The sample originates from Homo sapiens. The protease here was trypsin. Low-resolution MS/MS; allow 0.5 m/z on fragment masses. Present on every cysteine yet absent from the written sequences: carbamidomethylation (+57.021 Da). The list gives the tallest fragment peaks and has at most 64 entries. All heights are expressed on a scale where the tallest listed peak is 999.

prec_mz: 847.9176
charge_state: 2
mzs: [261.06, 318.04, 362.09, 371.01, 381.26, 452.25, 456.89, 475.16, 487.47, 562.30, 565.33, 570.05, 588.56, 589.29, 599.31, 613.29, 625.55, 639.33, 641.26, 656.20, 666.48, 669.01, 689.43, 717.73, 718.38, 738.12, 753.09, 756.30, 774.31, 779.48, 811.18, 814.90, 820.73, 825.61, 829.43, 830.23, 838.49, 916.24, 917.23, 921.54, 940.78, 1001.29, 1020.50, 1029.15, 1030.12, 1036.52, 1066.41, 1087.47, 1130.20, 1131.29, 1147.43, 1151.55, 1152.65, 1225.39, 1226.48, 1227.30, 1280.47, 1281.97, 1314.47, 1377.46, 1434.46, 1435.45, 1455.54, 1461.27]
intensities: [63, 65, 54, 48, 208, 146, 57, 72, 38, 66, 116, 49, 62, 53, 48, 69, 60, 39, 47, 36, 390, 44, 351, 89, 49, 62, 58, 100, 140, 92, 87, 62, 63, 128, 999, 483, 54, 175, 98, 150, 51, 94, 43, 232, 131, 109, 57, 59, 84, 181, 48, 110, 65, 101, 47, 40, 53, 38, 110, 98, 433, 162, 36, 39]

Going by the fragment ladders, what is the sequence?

Precursor at m/z 847.9176 and 2+, hence neutral mass 1693.821 Da.

In the y series, reading runs from the C-terminus and begins at water plus a proton (19.018):
y? 381.26: +362.24 = an unassigned stretch
y? 452.25: +70.99 = A
y? 565.33: +113.08 = L/I
y? 666.48: +101.15 = T
y? 779.48: +113.00 = L/I
y? 921.54: +142.06 = maybe A + A
y? 1036.52: +114.98 = D
y? 1151.55: +115.03 = D
y? 1280.47: +128.92 = E
y? 1377.46: +96.99 = P
y? 1434.46: +57.00 = G
Difference between MH+ and the last y ion: 260.37 = a gap, perhaps E + M, or F + L/I, or L/I + M(+15.99), or P + Y

b series (read from the N-terminus; start 1.007, a proton):
b2 261.06: +260.05 = a gap, perhaps E + M, or F + L/I, or L/I + M(+15.99), or P + Y
b3 318.04: +56.98 = G
b? 774.31: +456.27 = an unassigned stretch
b? 916.24: +141.93 = maybe A + A
b? 1314.47: +398.23 = an unassigned stretch
How far from the last b ion to MH+ minus water? 362.35 = an unassigned stretch

Reading, N- to C-terminus: (260.05 Da)GPEDD(141.93 Da)LTLA(362.24 Da) (unresolved stretches are given as masses). L is written for L/I.

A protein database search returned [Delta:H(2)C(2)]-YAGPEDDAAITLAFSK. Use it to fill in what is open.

260.05 = [Delta:H(2)C(2)]-YA (calculated 260.116)
141.93 = AA (calculated 142.074)
362.24 = FSK (calculated 362.195)
Total: 1693.820 Da calculated, 1693.821 Da from the precursor.

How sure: good, 85%
Fragment annotation: b2 (261.06), b3 (318.04), y3 (381.26), y4 (452.25), y5 (565.33), b6-H2O (641.26), y6 (666.48), y13++ (689.43), y14++ (717.73), b7-H2O (756.30), b7 (774.31), y7 (779.48), b9 (916.24), b9 isotope (917.23), y9 (921.54), y10 (1036.52), y11 (1151.55), y11 isotope (1152.65), b12-H2O (1225.39), b12-H2O isotope (1226.48), y12 (1280.47), b13 (1314.47), y13 (1377.46), y14 (1434.46), y14 isotope (1435.45)